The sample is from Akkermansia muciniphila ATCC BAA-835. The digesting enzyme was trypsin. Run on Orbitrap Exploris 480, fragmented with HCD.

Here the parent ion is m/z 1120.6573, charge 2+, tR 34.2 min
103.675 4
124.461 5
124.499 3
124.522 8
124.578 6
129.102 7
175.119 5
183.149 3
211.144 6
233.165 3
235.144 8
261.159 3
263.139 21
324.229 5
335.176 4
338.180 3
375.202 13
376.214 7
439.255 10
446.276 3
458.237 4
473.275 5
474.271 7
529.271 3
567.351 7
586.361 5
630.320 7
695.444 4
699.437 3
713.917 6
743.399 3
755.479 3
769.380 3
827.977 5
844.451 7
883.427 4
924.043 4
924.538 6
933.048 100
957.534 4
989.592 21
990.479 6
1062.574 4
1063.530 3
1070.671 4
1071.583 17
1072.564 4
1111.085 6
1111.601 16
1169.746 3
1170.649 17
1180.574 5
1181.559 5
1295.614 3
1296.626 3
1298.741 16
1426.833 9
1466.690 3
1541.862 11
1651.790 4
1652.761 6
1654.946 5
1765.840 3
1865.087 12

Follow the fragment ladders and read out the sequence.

Converting the precursor at m/z 1120.6573 (2+) to neutral mass gives 2239.300 Da.

The y ions, taken from the C-terminus, build up from water plus a proton (19.018):
y1 175.119: +156.101 = R
y 458.237: +283.118 = possibly P + W (order not shown)
y 529.271: +71.034 = A
y 630.320: +101.049 = T
y 743.399: +113.079 = L/I
y 844.451: +101.052 = T
y 957.534: +113.083 = L/I
y 1071.583: +114.049 = N
y 1170.649: +99.066 = V
y 1298.741: +128.092 = K
y 1426.833: +128.092 = K
y 1541.862: +115.029 = D
y 1654.946: +113.084 = L/I
y 1865.087: +210.141 = possibly L/I + P (order not shown)
From the last y ion up to MH+: 375.22 = unidentified residues

With a proton (1.007) as the starting point, the b ladder from the N-terminus reads:
b2 263.139: +262.132 = possibly V + Y (order not shown)
b4 473.275: +210.136 = possibly L/I + P (order not shown)
b5 586.361: +113.086 = L/I
b6 699.437: +113.076 = L/I
b 1070.671: +371.234 = unidentified residues
b 1169.746: +99.075 = V

Joining the ladders at b 263.139 and y 1865.087: 113.09 = L/I
Joining the ladders at b 473.275 and y 1865.087: 97.05 = P

Together the steps give [262.132 Da]LPLLDKKVNLTLTA[283.118 Da]R, with each open stretch written as its mass. L is written for L/I.

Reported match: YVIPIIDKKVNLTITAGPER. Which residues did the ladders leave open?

The gap of 262.132 is YV, calculated 262.132.
The gap of 283.118 is GPE, calculated 283.117.
Whole peptide: calculated 2239.294 Da, measured 2239.300.

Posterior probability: 99%
Fragment matches:
175.119 → y1
458.237 → y4
529.271 → y5
630.320 → y6
743.399 → y7
844.451 → y8
957.534 → y9
1071.583 → y10
1170.649 → y11
1298.741 → y12
1426.833 → y13
713.917 → y13^2
1541.862 → y14
1654.946 → y15
827.977 → y15^2
1865.087 → y17
933.048 → y17^2
989.592 → y18^2
263.139 → b2
473.275 → b4
586.361 → b5
699.437 → b6
1070.671 → b9
1169.746 → b10
924.043 → y17-18^2
235.144 → a2
183.149 → int. IP-28
211.144 → int. IP
324.229 → int. IPI
439.255 → int. PIID
567.351 → int. PIIDK
695.444 → int. PIIDKK
924.538 → y17-18^2+i